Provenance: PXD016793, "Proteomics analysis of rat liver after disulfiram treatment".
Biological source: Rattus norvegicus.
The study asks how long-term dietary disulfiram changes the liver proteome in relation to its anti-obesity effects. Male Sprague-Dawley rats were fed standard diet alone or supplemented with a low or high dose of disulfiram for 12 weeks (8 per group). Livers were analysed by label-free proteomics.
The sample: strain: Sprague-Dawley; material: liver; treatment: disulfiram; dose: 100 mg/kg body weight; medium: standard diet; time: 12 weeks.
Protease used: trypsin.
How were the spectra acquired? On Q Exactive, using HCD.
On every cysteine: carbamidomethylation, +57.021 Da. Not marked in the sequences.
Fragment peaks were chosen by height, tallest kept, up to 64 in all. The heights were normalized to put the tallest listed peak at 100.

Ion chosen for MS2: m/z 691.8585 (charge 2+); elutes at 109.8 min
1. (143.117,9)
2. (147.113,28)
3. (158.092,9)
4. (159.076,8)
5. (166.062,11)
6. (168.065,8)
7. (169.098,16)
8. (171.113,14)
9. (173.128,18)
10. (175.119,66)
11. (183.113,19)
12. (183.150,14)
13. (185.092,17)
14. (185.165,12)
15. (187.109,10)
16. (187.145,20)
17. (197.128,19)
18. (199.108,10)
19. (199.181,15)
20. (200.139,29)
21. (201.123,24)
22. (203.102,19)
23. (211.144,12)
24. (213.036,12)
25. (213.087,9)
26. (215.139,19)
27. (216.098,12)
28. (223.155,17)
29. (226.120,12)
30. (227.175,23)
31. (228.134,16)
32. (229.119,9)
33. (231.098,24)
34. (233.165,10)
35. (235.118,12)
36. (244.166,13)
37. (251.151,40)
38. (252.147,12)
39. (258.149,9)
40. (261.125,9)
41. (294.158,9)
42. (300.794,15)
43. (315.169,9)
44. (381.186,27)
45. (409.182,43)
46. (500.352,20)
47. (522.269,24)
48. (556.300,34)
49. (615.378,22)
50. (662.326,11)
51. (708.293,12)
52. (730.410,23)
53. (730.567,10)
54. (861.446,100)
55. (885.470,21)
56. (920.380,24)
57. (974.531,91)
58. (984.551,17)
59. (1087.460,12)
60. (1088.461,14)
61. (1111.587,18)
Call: DGVHLMDDIVIR, firm
Formula: C59H99N17O19S
Bond coverage: 7 of 11
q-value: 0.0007
What each peak is:
| m/z | ion |
|---|---|
| 158.092 | y1-17 |
| 175.119 | y1 |
| 381.186 | a4 |
| 409.182 | b4 |
| 500.352 | y4 |
| 522.269 | b5 |
| 556.300 | y9^2+ |
| 615.378 | y5 |
| 730.410 | y6 |
| 861.446 | y7 |
| 974.531 | y8 |
| 1111.587 | y9 |